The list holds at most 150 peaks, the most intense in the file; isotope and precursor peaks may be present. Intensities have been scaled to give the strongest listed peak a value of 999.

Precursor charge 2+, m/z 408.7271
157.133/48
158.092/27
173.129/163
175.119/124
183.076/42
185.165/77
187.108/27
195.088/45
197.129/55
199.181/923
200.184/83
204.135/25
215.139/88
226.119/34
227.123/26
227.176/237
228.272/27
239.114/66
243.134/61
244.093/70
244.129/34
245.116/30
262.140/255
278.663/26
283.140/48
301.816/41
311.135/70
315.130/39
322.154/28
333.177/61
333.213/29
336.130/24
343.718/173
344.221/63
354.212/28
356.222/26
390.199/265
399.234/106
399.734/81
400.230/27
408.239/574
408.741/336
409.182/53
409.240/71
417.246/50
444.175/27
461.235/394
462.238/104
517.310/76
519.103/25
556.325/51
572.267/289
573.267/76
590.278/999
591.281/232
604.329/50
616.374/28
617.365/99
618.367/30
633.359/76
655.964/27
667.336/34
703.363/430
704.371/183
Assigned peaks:
y2 +DK 262.140
y3 +A 333.177
y4 +G 390.199
y5 +A 461.235
y6 +E 590.278
y7 +L 703.363
b2 +LL 227.176
b3 +E 356.222
y2-H2O 244.129
y2-NH3 245.116
y6-H2O 572.267
a2 199.181
internal-LE-CO 215.139
internal-LE 243.134
internal-GAD 244.093
internal-AGAD 315.130
a2+i 200.184
y5+i 462.238
y6-H2O+i 573.267
y6+i 591.281
y7+i 704.371
Rank 1: LLEAGADK [high]
PTMs: none
Chemical formula: C35H61N9O13
Precursor mass error: +0.9 ppm
Matched intensity: 61%
Bonds covered: 6 of 7
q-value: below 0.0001
Protein: Imidazole glycerol phosphate synthase subunit HisF (hisF, O66567)
Protein positions: 92-99
Species: Aquifex aeolicus
Residues the ladder does not order: D7-K8

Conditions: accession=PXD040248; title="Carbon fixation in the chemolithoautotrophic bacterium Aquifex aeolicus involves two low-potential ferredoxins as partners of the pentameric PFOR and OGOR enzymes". In terms of species, the sample is from Aquifex aeolicus. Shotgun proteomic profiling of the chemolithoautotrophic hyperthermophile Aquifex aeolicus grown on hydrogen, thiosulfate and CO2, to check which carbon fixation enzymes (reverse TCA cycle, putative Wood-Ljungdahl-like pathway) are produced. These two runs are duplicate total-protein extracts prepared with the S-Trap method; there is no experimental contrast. Recorded for this sample: strain: VF5; material: cells; medium: SME mineral medium with H2/CO2 and thiosulfate; time: late exponential phase; extract: soluble fraction. Enzyme: trypsin. Instrument = Q Exactive; fragmentation = HCD.